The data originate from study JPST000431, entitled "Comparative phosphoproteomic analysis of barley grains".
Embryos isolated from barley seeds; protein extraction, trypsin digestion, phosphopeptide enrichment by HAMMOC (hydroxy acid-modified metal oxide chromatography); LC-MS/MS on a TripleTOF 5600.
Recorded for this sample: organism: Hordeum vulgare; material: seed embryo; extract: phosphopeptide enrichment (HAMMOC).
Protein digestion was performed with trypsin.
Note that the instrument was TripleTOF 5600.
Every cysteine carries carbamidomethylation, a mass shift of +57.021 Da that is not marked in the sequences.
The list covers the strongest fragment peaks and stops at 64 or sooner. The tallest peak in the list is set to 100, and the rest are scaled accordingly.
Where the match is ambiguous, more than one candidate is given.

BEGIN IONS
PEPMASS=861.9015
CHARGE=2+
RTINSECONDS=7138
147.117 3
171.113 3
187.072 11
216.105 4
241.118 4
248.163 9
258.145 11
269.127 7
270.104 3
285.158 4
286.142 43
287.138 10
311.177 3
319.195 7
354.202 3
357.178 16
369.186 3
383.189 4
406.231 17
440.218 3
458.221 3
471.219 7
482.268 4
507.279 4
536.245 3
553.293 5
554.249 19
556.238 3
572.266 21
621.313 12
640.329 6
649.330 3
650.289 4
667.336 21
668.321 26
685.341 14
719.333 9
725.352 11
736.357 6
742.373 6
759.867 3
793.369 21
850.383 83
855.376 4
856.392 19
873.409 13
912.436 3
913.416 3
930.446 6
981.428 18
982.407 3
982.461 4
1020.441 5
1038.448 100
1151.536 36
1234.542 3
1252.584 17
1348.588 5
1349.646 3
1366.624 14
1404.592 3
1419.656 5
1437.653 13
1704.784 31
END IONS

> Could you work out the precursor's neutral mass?
It comes to 1721.788 Da, via (m/z − 1.00728) × 2.

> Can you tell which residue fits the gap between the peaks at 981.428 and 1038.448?
The observed gap, 57.020, agrees with the residue mass of glycine (G), 57.021.

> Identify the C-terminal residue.
Residue: lysine (K).

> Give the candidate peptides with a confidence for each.
- DAVANTLGMGGDNTSATK | 90%
- DAVANTLGMGGDNTSTAK | 5%
Another sequence also explains some of the peaks.

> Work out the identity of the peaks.
y2 (248.163), y3 (319.195), y4 (406.231), y5 (507.279), y6 (621.313), y7 (736.357), y8 (793.369), y9 (850.383), y10 (981.428), y11 (1038.448), y12 (1151.536), y13 (1252.584), y14 (1366.624), y15 (1437.653), y15++ (719.333), b2 (187.072), b3 (286.142), b4 (357.178), b5 (471.219), b6 (572.266), b7 (685.341), b8 (742.373), b9 (873.409), b10 (930.446), b15 (1404.592), y11-H2O (1020.441), y15-H2O (1419.656), y16-H2O++ (759.867), b6-H2O (554.249), b7-H2O (667.336), b7-NH3 (668.321), b8-NH3 (725.352), b9-NH3 (856.392), b10-H2O (912.436), b10-NH3 (913.416), a3 (258.145), internal AV (171.113), internal VAN (285.158)

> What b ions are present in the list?
b2, b3, b4, b5, b6, b7, b8, b9, b10 and b15.

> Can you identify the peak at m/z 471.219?
That's b5 at m/z 471.219, in other words the first 5 residues (DAVAN), charge 1+.

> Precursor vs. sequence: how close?
The calculated m/z comes out at 861.9018, for an error of -0.3 ppm.

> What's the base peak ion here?
The identity of the m/z 1038.448 peak is y11: the last 11 residues (GMGGDNTSATK), charge 1+.